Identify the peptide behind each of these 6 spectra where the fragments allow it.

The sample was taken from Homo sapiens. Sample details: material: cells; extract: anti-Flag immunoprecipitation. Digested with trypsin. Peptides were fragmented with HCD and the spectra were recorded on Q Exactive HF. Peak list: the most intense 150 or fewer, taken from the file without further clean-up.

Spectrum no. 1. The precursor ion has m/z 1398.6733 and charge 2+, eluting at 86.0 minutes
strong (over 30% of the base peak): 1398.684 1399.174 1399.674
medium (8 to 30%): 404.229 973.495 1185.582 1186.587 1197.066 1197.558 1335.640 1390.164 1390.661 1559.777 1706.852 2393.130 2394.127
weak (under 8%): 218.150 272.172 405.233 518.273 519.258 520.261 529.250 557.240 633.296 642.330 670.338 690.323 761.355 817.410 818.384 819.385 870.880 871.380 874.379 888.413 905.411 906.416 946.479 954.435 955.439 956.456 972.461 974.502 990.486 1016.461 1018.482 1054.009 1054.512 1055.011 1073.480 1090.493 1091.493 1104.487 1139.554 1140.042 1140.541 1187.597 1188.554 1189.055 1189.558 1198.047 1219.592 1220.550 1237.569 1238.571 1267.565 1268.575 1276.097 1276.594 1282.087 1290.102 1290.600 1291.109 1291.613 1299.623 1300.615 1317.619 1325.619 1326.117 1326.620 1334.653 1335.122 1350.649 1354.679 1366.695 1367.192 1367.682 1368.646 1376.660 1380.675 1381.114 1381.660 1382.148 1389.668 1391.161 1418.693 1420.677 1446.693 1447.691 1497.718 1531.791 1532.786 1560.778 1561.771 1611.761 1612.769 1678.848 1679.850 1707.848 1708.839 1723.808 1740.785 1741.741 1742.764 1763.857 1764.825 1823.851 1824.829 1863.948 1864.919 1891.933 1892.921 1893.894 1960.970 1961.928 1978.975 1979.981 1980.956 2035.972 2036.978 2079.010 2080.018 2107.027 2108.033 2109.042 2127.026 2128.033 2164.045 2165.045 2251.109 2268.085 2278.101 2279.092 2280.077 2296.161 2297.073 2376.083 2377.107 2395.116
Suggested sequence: SGAFGHLFRPDNFIFGQSGAGNN[+0.9840]WAK, probability 98%
Modifications: deamidation on N23
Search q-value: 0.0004
Taxon: Homo sapiens
Fragment assignments: y(2) at 218.15; y(3) at 404.23; y(3) isotope at 405.23; y(4) at 519.26; y(4) isotope at 520.26; a(6) at 529.25; b(6) at 557.24; y(5) at 633.30; b(7) at 670.34; y(6) at 690.32; y(7) at 761.36; b(8) at 817.41; y(8) at 818.38; y(8) isotope at 819.39; y(9) at 905.41; y(9) isotope at 906.42; b(17)++ at 946.48; b(9)-NH3 at 956.46; b(9) at 973.50; b(9) isotope at 974.50; y(18)++ at 990.49; y(10)-NH3 at 1016.46; b(19)++ at 1018.48; b(20)++ at 1054.01; b(20)++ isotope at 1054.51; b(20)++ 2nd isotope at 1055.01; y(11)-NH3 at 1073.48; y(11) at 1090.49; y(11) isotope at 1091.49; b(22)++ at 1139.55; b(11) at 1185.58; b(11) isotope at 1186.59; b(11) 2nd isotope at 1187.60; b(23)-NH3++ at 1188.55; b(23)-NH3++ isotope at 1189.06; b(23)-NH3++ 2nd isotope at 1189.56; b(23)++ at 1197.07; b(23)++ isotope at 1197.56; y(12)-NH3 at 1220.55; y(12) at 1237.57; y(12) isotope at 1238.57; b(24)++ at 1290.10; b(24)++ isotope at 1290.60; b(24)++ 2nd isotope at 1291.11; b(24)++ 3rd isotope at 1291.61; b(12) at 1299.62; y(24)-H2O++ at 1317.62; b(25)++ at 1325.62; b(25)++ isotope at 1326.12; b(25)++ 2nd isotope at 1326.62; y(13) at 1350.65; parent-H2O++ at 1389.67; parent-NH3++ at 1390.16; parent-NH3++ isotope at 1390.66; parent-NH3++ 2nd isotope at 1391.16; a(13) at 1418.69; b(13) at 1446.69; b(13) isotope at 1447.69; y(14) at 1497.72; a(14) at 1531.79; a(14) isotope at 1532.79; b(14) at 1559.78; b(14) isotope at 1560.78; b(14) 2nd isotope at 1561.77; y(15) at 1611.76; y(15) isotope at 1612.77; a(15) at 1678.85; a(15) isotope at 1679.85; b(15) at 1706.85; b(15) isotope at 1707.85; b(15) 2nd isotope at 1708.84; b(16) at 1763.86; y(17) at 1823.85; a(17) at 1863.95; b(17) at 1891.93; b(17) isotope at 1892.92; b(18)-H2O at 1960.97; b(18)-NH3 at 1961.93; b(18) at 1978.98; y(18) at 1979.98; b(19) at 2035.97; b(19) isotope at 2036.98; b(20) at 2107.03; b(20) isotope at 2108.03; b(20) 2nd isotope at 2109.04; y(19) at 2127.03; y(19) isotope at 2128.03; b(21) at 2164.05; b(21) isotope at 2165.05; b(22) at 2278.10; b(22) isotope at 2279.09; b(22) 2nd isotope at 2280.08; b(23)-NH3 at 2376.08; b(23) at 2393.13; b(23) isotope at 2394.13; b(23) 2nd isotope at 2395.12

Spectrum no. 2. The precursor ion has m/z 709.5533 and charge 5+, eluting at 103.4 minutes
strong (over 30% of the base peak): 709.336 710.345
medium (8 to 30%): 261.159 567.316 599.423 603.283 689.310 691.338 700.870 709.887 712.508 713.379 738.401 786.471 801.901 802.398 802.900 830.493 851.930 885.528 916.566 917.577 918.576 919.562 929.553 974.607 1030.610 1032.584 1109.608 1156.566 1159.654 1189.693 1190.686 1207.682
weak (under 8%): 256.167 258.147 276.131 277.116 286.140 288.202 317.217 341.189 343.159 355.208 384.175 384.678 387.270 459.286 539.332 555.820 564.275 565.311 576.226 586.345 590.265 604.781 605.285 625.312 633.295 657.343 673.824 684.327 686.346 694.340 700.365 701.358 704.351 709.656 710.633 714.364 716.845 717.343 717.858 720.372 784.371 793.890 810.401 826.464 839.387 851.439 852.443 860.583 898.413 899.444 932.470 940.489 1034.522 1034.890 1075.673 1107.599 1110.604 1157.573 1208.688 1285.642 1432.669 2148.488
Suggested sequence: FQSSAVM[+15.9949]ALQEASEAYLVGLFEDTNLC[+71.0371]AIHAK, probability 40%
Fragment assignments: b(2) at 276.13; y(3) at 355.21; y(5) at 539.33; b(6)-NH3 at 603.28; y(6) at 713.38; y(12)++ at 716.85; y(12)++ isotope at 717.34; y(14)++ at 801.90; y(14)++ isotope at 802.40; y(14)++ 2nd isotope at 802.90; y(7) at 826.46; y(15)++ at 851.44; y(8) at 940.49; y(10) at 1156.57; y(10) isotope at 1157.57; y(11) at 1285.64; y(12) at 1432.67

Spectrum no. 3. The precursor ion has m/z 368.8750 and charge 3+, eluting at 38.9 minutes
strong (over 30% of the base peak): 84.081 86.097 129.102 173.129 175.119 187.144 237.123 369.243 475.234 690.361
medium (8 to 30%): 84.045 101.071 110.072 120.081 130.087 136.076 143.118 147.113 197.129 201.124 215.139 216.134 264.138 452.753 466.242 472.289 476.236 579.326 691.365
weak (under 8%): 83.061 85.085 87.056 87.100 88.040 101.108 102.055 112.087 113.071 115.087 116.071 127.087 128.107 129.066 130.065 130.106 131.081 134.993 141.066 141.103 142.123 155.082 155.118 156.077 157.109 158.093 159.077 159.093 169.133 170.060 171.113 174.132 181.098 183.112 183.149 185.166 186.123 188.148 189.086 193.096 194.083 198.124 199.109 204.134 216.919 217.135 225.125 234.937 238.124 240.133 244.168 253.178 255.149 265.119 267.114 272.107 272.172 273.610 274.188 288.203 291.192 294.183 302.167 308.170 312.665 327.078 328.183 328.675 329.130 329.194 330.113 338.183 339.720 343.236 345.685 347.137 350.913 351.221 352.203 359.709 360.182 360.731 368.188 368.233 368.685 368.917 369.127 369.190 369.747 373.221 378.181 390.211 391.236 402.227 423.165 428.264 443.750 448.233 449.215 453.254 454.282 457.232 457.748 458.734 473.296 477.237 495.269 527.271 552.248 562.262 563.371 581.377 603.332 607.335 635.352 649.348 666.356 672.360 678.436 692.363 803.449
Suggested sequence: TVTISKPC[+71.0371]GK, probability 90%
Modifications: propionamide on C8
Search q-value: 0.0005
Taxon: Homo sapiens
Fragment assignments: immonium K-NH3 at 84.08; immonium K-NH3 isotope at 85.09; immonium L/I at 86.10; immonium L/I isotope at 87.10; immonium K at 101.11; y(1)-H2O at 129.10; y(1)-NH3 at 130.09; y(1)-H2O isotope at 130.11; y(1) at 147.11; a(2) at 173.13; a(2) isotope at 174.13; b(2)-H2O at 183.11; y(2)-H2O at 186.12; b(2) at 201.12; y(2) at 204.13; y(4)++ at 238.12; b(3) at 302.17; int PC[+71.0371]G at 329.13; y(6)++ at 345.69; y(3) at 378.18; y(7)++ at 402.23; y(8)-H2O++ at 443.75; y(8)++ at 452.75; y(8)++ isotope at 453.25; y(4) at 475.23; y(4) isotope at 476.24; y(4) 2nd isotope at 477.24; y(5) at 603.33; y(6) at 690.36; y(6) isotope at 691.37; y(6) 2nd isotope at 692.36; y(7) at 803.45

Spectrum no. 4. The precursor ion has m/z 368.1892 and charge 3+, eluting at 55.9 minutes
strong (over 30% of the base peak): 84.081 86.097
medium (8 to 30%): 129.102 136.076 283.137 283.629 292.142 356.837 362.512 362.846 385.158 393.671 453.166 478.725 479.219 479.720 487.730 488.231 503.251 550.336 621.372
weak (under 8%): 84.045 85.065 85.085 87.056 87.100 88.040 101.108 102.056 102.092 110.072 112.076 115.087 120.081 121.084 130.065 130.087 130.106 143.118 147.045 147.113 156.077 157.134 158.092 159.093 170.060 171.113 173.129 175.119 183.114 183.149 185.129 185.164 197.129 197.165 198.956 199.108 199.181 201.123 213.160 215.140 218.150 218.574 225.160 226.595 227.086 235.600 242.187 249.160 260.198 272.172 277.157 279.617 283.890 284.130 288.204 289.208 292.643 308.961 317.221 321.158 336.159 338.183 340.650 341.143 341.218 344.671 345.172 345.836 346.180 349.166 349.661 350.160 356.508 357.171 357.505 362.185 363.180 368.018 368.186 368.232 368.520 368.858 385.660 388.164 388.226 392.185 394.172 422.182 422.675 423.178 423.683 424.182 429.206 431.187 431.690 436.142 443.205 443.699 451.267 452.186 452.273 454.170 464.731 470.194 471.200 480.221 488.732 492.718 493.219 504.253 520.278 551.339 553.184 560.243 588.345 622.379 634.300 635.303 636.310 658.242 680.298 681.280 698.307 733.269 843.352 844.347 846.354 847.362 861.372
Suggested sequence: KLYDIDVAK with a potassium ion in place of a proton (+37.956 Da); the site is not settled, probability 90%
Taxon: Homo sapiens
Fragment assignments: immonium K-NH3 at 84.08; immonium K-NH3 isotope at 85.09; immonium L/I at 86.10; immonium L/I isotope at 87.10; immonium D at 88.04; a(1) at 101.11; y(1)-H2O at 129.10; y(1)-NH3 at 130.09; y(1)-H2O isotope at 130.11; immonium Y at 136.08; int VA-CO at 143.12; y(1) at 147.11; int VA at 171.11; y(2)-NH3 at 201.12; y(2) at 218.15; b(2)-NH3 at 225.16; y(4)-H2O++ at 226.60; y(4)-NH3++ at 227.09; y(4)++ at 235.60; b(2) at 242.19; y(5)-H2O++ at 283.14; y(5)-NH3++ at 283.63; y(5)-NH3++ isotope at 284.13; y(5)++ at 292.14; y(5)++ isotope at 292.64; y(3) at 317.22; y(6)-H2O++ at 340.65; y(6)-NH3++ at 341.14; y(6)++ at 349.66; y(6)++ isotope at 350.16; parent-H2O+++ at 362.19; parent-NH3+++ at 362.51; parent-NH3+++ isotope at 362.85; parent-NH3+++ 2nd isotope at 363.18; parent+++ at 368.19; parent+++ isotope at 368.52; parent+++ 2nd isotope at 368.86; b(6)-NH3++ at 385.16; b(6)-NH3++ isotope at 385.66; b(3)-NH3 at 388.23; b(6)++ at 393.67; b(6)++ isotope at 394.17; y(7)-H2O++ at 422.18; y(7)-NH3++ at 422.68; y(7)-NH3++ isotope at 423.18; y(7)++ at 431.19; y(7)++ isotope at 431.69; b(7)++ at 443.21; y(4)-H2O at 452.19; y(4)-NH3 at 453.17; y(4)-NH3 isotope at 454.17; y(4) at 470.19; y(4) isotope at 471.20; b(8)++ at 478.73; y(8)-NH3++ at 479.22; y(8)-NH3++ isotope at 479.72; y(8)-NH3++ 2nd isotope at 480.22; y(8)++ at 487.73; y(8)++ isotope at 488.23; y(8)++ 2nd isotope at 488.73; b(4)-NH3 at 503.25; b(4)-NH3 isotope at 504.25; b(4) at 520.28; y(6)-H2O at 680.30; y(6)-NH3 at 681.28; y(6) at 698.31; y(7)-H2O at 843.35; y(7) at 861.37

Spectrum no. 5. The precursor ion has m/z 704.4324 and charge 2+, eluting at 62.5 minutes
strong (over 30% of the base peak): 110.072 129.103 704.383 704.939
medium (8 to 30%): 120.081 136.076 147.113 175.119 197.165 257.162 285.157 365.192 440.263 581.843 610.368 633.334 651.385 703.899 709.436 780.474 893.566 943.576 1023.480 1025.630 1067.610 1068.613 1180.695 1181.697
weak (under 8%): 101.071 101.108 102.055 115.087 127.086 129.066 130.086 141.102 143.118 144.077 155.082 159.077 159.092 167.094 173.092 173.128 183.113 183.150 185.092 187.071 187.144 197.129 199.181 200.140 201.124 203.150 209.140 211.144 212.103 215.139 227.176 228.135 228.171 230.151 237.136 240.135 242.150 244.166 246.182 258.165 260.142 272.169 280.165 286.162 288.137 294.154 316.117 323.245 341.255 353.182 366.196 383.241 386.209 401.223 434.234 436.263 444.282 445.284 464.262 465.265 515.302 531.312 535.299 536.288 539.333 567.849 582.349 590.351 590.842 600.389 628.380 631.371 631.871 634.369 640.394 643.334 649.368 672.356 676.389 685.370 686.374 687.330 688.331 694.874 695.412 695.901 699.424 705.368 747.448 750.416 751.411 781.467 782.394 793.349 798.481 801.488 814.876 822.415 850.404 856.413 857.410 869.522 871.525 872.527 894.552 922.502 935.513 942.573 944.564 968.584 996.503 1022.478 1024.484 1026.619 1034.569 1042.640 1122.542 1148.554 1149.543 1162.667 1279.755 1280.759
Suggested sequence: KVLC[+71.0371]LAVAVGHVK, probability 90%
Modifications: propionamide on C4
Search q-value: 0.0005
Taxon: Homo sapiens
Fragment assignments: a(1) at 101.11; immonium H at 110.07; y(1)-H2O at 129.10; y(1)-NH3 at 130.09; y(1) at 147.11; b(2)-NH3 at 211.14; int AVG at 228.14; b(2) at 228.17; int AVA at 242.15; y(2) at 246.18; int VGH at 294.15; b(3)-H2O at 323.25; b(3) at 341.26; int AVGH at 365.19; int AVGH isotope at 366.20; y(3) at 383.24; int LC[+71.0371]L at 401.22; y(4) at 440.26; b(4) at 515.30; y(5) at 539.33; b(11)++ at 581.84; b(11)++ isotope at 582.35; y(11)++ at 590.84; a(5) at 600.39; y(6) at 610.37; b(5) at 628.38; b(12)++ at 631.37; b(12)++ isotope at 631.87; y(12)++ at 640.39; parent-H2O++ at 695.41; b(6) at 699.42; y(7) at 709.44; y(8) at 780.47; b(7)-NH3 at 781.47; b(7) at 798.48; b(8) at 869.52; y(9) at 893.57; b(9) at 968.58; b(10) at 1025.63; y(10) at 1067.61; y(10) isotope at 1068.61; b(11) at 1162.67; y(11) at 1180.70; y(11) isotope at 1181.70; y(12) at 1279.76; y(12) isotope at 1280.76

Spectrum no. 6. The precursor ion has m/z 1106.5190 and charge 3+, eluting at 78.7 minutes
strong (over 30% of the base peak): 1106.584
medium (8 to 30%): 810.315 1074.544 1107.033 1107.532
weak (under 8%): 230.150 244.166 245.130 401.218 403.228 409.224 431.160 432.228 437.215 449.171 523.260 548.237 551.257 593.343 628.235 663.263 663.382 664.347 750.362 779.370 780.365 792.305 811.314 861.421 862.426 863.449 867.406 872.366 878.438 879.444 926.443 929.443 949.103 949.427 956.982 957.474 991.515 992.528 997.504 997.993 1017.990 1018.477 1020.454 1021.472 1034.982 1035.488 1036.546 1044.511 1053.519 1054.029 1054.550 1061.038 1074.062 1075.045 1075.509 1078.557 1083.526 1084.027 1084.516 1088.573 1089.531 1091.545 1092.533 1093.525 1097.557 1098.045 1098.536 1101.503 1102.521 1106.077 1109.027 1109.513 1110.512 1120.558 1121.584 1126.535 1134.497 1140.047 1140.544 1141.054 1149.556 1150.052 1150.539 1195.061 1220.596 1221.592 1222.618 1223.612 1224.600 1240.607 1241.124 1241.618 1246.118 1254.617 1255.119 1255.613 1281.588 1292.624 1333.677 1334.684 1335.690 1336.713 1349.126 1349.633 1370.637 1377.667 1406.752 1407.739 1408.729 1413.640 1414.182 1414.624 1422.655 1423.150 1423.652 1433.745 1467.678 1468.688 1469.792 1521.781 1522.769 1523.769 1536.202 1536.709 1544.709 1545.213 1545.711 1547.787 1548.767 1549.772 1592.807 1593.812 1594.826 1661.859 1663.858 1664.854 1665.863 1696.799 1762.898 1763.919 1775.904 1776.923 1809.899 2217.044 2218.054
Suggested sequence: TKPFPWGDGN[+0.9840]HTLFHNPHVNPLPTGYEDE, probability 85%
Modifications: deamidation on N10
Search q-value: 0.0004
Taxon: Homo sapiens
Fragment assignments: b(2) at 230.15; int PTGYE at 548.24; b(10)++ at 551.26; int PWGDGN[+0.9840] at 628.24; int PTGYED at 663.26; y(7)-H2O at 792.31; y(7) at 810.32; y(7) isotope at 811.31; b(8) at 929.44; y(9) at 1020.45; b(19)-H2O++ at 1083.53; b(19)-H2O++ isotope at 1084.03; b(19)++ at 1092.53; b(10) at 1101.50; y(19)++ at 1109.03; y(10) at 1134.50; b(20)++ at 1149.56; b(20)++ isotope at 1150.05; y(21)++ at 1195.06; b(22)++ at 1254.62; b(22)++ isotope at 1255.12; b(22)++ 2nd isotope at 1255.61; y(12) at 1370.64; y(25)-H2O++ at 1413.64; y(25)++ at 1422.66; y(25)++ isotope at 1423.15; y(25)++ 2nd isotope at 1423.65; y(13) at 1467.68; y(13) isotope at 1468.69; y(27)-NH3++ at 1536.20; y(27)-NH3++ isotope at 1536.71; y(27)++ at 1544.71; y(27)++ isotope at 1545.21; y(27)++ 2nd isotope at 1545.71; y(19) at 2217.04; y(19) isotope at 2218.05